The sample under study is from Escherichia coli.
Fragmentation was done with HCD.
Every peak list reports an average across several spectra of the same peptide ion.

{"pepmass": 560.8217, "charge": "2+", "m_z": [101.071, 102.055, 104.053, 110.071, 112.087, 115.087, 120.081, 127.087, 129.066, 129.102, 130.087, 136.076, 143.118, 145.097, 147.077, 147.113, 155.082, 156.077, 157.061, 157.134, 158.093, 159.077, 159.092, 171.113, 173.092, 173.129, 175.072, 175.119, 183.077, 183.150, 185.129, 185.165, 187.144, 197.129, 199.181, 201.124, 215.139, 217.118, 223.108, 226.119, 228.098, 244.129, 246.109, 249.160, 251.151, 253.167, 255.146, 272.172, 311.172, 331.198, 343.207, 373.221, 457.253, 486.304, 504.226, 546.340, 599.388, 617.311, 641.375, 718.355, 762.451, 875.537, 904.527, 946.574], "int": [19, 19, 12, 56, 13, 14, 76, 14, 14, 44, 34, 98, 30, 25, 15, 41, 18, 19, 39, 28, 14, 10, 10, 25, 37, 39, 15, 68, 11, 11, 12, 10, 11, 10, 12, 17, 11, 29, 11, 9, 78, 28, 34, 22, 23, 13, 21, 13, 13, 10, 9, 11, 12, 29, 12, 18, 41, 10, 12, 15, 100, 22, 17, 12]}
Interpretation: SSAIYLLRPT
Match confidence: near certain
Chemical formula: C51H85N13O15 | Protein's organism: Escherichia coli | Order not shown by the fragments: P9-T10
Labelled peaks:
| m/z | ion |
|---|---|
| 102.055 | y1-H2O |
| 112.087 | immonium R-NH3 |
| 136.076 | immonium Y |
| 147.077 | a2 |
| 157.061 | b2-H2O |
| 175.072 | b2 |
| 217.118 | y2 |
| 228.098 | b3-H2O |
| 246.109 | b3 |
| 373.221 | y3 |
| 486.304 | y4 |
| 546.340 | internal YLLR |
| 599.388 | y5 |
| 762.451 | y6 |
| 875.537 | y7 |
| 904.527 | b8 |
| 946.574 | y8 |